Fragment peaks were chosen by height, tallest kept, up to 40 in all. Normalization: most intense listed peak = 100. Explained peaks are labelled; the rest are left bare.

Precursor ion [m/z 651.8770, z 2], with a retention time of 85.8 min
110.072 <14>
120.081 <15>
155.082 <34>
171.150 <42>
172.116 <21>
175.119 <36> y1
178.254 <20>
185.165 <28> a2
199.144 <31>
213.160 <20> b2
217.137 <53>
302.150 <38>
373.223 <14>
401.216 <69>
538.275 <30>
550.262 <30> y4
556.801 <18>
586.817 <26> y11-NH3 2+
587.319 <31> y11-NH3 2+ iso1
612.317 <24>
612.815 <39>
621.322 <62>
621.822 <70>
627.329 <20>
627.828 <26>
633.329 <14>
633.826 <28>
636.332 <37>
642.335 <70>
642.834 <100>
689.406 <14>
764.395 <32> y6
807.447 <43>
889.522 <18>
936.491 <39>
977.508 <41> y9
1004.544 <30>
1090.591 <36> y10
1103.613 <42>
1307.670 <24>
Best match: LVLGGVTIPYDR
Conf.: 90%
Modifications: none; Elemental formula: C60H99N15O17; Monoisotopic mass: 1301.7343 Da; Precursor error: +3.9 ppm; Intensity explained: 20%; Bonds covered: 5 of 11; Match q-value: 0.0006; Measured neutral mass: 1301.739 Da

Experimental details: Biological source: Moorella thermoacetica ATCC 39073. Conditions of this sample: strain: ATCC 39073. Proteolysis: trypsin. The fragmentation method was HCD, and the measurements were made on Orbitrap Fusion Lumos.